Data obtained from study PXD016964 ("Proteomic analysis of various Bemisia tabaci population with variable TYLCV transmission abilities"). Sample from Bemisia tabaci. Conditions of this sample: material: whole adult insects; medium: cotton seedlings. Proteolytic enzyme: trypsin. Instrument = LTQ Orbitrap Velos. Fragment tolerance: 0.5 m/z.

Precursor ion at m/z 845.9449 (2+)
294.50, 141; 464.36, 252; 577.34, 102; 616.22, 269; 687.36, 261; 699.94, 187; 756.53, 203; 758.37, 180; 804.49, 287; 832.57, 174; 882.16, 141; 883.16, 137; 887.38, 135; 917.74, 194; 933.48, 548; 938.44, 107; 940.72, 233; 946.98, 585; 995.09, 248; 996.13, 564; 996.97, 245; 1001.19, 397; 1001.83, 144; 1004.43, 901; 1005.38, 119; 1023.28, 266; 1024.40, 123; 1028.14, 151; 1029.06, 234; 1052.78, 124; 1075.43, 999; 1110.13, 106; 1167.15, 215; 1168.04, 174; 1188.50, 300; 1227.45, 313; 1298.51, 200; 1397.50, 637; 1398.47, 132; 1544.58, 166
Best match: GDMAQLAAENIIAVFK, 99%
Calculated mass: 1689.8760 Da | Precursor error: -0.4 ppm | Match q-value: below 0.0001 | From protein: Glyoxylate reductase/hydroxypyruvate reductase (BEMITA_LOCUS649, A0A9P0EXH2) | Organism: Bemisia tabaci | Neutral mass: 1689.875 Da
Fragment assignments:
294.50, 141 ?; 464.36, 252 y_4; 577.34, 102 y_5; 616.22, 269 b_6; 687.36, 261 b_7; 699.94, 187 ?; 756.53, 203 ?; 758.37, 180 b_8; 804.49, 287 y_7; 832.57, 174 ?; 882.16, 141 ?; 883.16, 137 ?; 887.38, 135 b_9; 917.74, 194 ?; 933.48, 548 y_8; 938.44, 107 ?; 940.72, 233 ?; 946.98, 585 ?; 995.09, 248 ?; 996.13, 564 ?; 996.97, 245 ?; 1001.19, 397 b_10; 1001.83, 144 ?; 1004.43, 901 y_9; 1005.38, 119 y_9 isotope; 1023.28, 266 ?; 1024.40, 123 ?; 1028.14, 151 ?; 1029.06, 234 ?; 1052.78, 124 ?; 1075.43, 999 y_10; 1110.13, 106 ?; 1167.15, 215 ?; 1168.04, 174 ?; 1188.50, 300 y_11; 1227.45, 313 b_12; 1298.51, 200 b_13; 1397.50, 637 b_14; 1398.47, 132 b_14 isotope; 1544.58, 166 b_15